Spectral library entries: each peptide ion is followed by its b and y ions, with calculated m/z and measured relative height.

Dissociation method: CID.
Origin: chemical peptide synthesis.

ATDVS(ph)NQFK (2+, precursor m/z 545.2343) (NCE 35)
173.092, 50 <b2>
288.119, 70 <b3>
294.181, 70 <y2>
387.187, 90 <b4>
422.240, 40 <y3>
459.192, 90 <y7^2>
509.716, 130 <y8^2>
536.283, 999 <y4>
703.281, 210 <y5>
796.287, 20 <b7>
802.349, 60 <y6>
917.376, 220 <y7>
943.356, 40 <b8>

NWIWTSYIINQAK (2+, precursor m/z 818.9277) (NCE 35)
301.130, 240 <b2>
343.713, 60 <y6^2>
346.208, 70 <y3>
414.214, 679 <b3>
425.245, 110 <y7^2>
460.251, 529 <y4>
468.761, 30 <y8^2>
519.285, 100 <y9^2>
573.336, 300 <y5>
600.293, 330 <b4>
612.325, 110 <y10^2>
668.867, 180 <y11^2>
686.420, 549 <y6>
701.341, 240 <b5>
761.906, 709 <y12^2>
788.373, 450 <b6>
849.483, 300 <y7>
936.515, 380 <y8>
951.436, 40 <b7>
1037.563, 559 <y9>
1064.520, 130 <b8>
1177.604, 230 <b9>
1223.642, 999 <y10>
1291.647, 120 <b10>
1336.726, 300 <y11>
1419.706, 60 <b11>
1490.743, 90 <b12>
1522.805, 10 <y12>

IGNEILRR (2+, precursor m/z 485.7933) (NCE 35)
171.113, 110 <b2>
175.119, 919 <y1>
279.198, 480 <y4^2>
285.156, 190 <b3>
331.220, 110 <y2>
343.719, 160 <y5^2>
400.741, 420 <y6^2>
414.198, 410 <b4>
429.251, 939 <y7^2>
444.304, 290 <y3>
527.282, 100 <b5>
557.388, 350 <y4>
640.366, 60 <b6>
686.431, 60 <y5>
796.468, 999 <b7>
800.474, 50 <y6>
857.495, 60 <y7>

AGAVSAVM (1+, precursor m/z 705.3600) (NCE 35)
249.127, 10 <y2>
299.171, 30 <b4>
386.203, 40 <b5>
407.196, 40 <y4>
457.241, 410 <b6>
506.264, 20 <y5>
556.309, 999 <b7>